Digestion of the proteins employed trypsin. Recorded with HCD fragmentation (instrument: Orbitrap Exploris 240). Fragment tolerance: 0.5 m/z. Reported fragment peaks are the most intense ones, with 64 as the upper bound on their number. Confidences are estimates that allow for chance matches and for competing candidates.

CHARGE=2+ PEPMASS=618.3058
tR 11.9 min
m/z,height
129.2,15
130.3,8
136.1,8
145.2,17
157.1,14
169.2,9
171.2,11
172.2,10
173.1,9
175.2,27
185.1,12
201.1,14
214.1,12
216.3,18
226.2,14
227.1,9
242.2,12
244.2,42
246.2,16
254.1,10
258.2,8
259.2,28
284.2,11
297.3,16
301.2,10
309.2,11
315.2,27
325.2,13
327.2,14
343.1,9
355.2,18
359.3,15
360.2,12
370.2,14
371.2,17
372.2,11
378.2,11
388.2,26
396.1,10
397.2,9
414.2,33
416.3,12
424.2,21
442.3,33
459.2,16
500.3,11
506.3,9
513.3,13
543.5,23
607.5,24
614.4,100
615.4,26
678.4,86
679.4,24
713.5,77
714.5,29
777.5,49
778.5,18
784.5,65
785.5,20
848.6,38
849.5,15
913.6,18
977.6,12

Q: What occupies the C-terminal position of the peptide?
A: Arginine, i.e. R.

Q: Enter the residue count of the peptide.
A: The peptide is 12 residues long.

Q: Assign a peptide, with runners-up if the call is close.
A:
#1 SGNEAVATM(+15.99)IAR [almost certain]

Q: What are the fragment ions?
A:
b2: 145.2
y1: 175.2
b3-NH3: 242.2
y2: 246.2
b3: 259.2
y3: 359.3
b4-H2O: 370.2
b4-NH3: 371.2
b4: 388.2
b5-NH3: 442.3
b5: 459.2
y4: 506.3
y5: 607.5
y6: 678.4
y6 isotope: 679.4
y7: 777.5
y7 isotope: 778.5
y8: 848.6
y8 isotope: 849.5
y9: 977.6

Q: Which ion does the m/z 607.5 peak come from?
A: Ion: y5. m/z: 607.5. Corresponds to the last 5 residues (TMIAR), charge 1+.